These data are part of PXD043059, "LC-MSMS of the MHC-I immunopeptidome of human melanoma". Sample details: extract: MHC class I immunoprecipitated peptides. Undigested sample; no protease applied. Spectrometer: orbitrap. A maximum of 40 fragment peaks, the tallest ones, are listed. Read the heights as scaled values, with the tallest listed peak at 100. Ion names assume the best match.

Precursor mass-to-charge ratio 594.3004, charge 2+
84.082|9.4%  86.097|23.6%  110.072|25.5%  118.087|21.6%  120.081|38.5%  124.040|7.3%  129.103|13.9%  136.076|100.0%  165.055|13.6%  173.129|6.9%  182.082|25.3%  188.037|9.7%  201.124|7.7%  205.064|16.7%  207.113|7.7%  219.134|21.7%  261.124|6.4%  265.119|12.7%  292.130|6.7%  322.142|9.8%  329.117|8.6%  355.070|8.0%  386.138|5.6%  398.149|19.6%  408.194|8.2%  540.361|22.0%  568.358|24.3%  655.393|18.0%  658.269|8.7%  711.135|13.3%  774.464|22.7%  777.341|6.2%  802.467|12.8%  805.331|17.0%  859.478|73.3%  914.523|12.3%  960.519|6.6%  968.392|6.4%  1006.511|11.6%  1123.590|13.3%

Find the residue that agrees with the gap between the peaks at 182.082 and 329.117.
The spacing comes out at 147.035. That corresponds to methionine (M) with oxidation, residue mass 147.035.

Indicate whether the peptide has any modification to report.
Yes, specifically oxidation on M9.

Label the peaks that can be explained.
imm L/I (86.097), imm F (120.081), imm Y (136.076), int IS-CO (173.129), y1 (182.082), int IS (201.124), int GM(+15.99) (205.064), y2-CH4SO (265.119), int SFG (292.130), y3-CH4SO (322.142), y2 (329.117), y3 (386.138), a5 (540.361), b5 (568.358), b6 (655.393), a7 (774.464), b7 (802.467), b8 (859.478), b9 (1006.511)

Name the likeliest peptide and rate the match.
#1 RLQGISFGM(+15.99)Y, probability 0.99

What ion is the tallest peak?
The peak at m/z 136.076 is imm Y: the immonium ion of tyrosine.

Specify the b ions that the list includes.
b5, b6, b7, b8 and b9.

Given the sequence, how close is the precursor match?
Error in ppm: +4.9 (calculated m/z 594.2975).